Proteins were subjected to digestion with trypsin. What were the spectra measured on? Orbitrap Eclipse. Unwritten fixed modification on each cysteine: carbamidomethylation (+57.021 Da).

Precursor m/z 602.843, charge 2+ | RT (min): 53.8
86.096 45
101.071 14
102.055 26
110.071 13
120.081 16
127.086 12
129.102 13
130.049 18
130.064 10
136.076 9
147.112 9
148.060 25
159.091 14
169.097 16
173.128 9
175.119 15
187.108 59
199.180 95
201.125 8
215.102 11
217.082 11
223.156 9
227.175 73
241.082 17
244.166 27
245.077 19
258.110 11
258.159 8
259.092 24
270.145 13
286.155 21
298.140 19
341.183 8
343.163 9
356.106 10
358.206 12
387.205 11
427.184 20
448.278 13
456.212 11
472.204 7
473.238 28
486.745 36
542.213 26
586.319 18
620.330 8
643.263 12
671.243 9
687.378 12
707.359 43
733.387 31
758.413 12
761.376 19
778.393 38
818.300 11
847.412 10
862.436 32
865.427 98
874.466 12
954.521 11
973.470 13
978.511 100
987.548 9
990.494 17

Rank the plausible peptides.
LLLSASGDSTLK [99%]

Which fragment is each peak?
86.096  imm. L/I
129.102  y1-H2O
147.112  y1
199.180  a2
227.175  b2
448.278  y4
620.330  y6
707.359  y7
761.376  y8-NH3
778.393  y8
847.412  y9-H2O
865.427  y9
978.511  y10